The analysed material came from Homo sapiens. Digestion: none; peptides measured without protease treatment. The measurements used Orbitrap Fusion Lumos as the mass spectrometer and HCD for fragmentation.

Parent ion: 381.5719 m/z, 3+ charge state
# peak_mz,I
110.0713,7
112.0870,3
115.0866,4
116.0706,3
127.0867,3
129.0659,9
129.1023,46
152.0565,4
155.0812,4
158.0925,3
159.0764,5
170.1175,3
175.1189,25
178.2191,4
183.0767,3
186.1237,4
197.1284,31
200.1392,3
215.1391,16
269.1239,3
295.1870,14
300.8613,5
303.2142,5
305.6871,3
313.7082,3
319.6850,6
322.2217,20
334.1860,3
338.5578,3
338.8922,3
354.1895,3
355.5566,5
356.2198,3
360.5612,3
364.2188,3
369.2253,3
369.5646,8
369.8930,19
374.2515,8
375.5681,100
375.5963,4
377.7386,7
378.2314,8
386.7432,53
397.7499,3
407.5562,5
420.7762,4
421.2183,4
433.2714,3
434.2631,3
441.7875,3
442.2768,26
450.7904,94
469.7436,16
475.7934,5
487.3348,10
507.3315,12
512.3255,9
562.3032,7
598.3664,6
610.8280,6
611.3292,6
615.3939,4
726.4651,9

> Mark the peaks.
y1 +R = 175.1189; y2 +K = 303.2142; y3 +A = 374.2515; y4 +I = 487.3348; y5 2+ +R = 322.2217; y6 2+ +E = 386.7432; y7 2+ +K = 450.7904; y7 3+ = 300.8613; y8 2+ +I = 507.3315; y8 3+ = 338.5578; y1-NH3 = 158.0925; y5-NH3 2+ = 313.7082; y6-H2O 2+ = 377.7386; y6-NH3 2+ = 378.2314; y7-H2O 2+ = 441.7875; y7-NH3 2+ = 442.2768; b5-H2O 2+ = 319.6850; b8-H2O 2+ = 475.7934; a2 = 215.1391; precursor-H2O 3+ = 375.5681; internal AK = 200.1392; imm. R-NH3 = 112.0870; y8 3+ iso1 = 338.8922

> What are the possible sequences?
  EIKERIAKR (99%)